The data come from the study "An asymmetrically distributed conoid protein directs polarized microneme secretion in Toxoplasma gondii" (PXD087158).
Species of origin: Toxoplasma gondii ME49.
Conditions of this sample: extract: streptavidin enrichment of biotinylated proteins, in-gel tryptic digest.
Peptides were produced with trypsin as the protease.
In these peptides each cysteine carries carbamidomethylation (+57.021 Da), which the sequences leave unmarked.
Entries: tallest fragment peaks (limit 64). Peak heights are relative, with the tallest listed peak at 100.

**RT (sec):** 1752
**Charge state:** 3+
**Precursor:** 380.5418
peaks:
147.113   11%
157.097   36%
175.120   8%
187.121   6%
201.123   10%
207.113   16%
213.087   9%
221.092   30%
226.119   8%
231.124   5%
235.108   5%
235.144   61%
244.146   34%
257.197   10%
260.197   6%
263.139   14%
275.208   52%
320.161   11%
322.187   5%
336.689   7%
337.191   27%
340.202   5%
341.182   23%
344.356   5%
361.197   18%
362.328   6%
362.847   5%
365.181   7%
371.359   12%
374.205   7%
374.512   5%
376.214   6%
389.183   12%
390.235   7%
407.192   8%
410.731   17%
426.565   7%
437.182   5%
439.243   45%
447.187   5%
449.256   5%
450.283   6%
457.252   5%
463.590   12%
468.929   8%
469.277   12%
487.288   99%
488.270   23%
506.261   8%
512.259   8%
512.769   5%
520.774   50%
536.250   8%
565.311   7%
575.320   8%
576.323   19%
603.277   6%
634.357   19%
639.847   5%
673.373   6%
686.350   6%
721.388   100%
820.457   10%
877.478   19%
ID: VYGVSFPDKK - 99%
Mods: none | Intensity explained: 71% | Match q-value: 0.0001 | Protein: threonine--tRNA ligase (TGME49_300260, S8EWL8) | Residues: 371-380 | Protein's organism: Toxoplasma gondii | Residues whose order the peaks leave open: none
Peak annotations: y1 (147.113), GV internal (157.097), SF-CO internal (207.113), PD internal (213.087), YG internal (221.092), SF internal (235.108), a2 (235.144), y4++ (244.146), y2-H2O (257.197), b2 (263.139), y2 (275.208), b3 (320.161), PDK internal (341.182), y6++ (361.197), y3 (390.235), YGVS internal (407.192), y7++ (410.731), y8++ (439.243), SFPD internal (447.187), y4-H2O (469.277), y4 (487.288), b5 (506.261), y9-NH3++ (512.259), y9++ (520.774), y5 (634.357), y6 (721.388), y7 (820.457), y8 (877.478)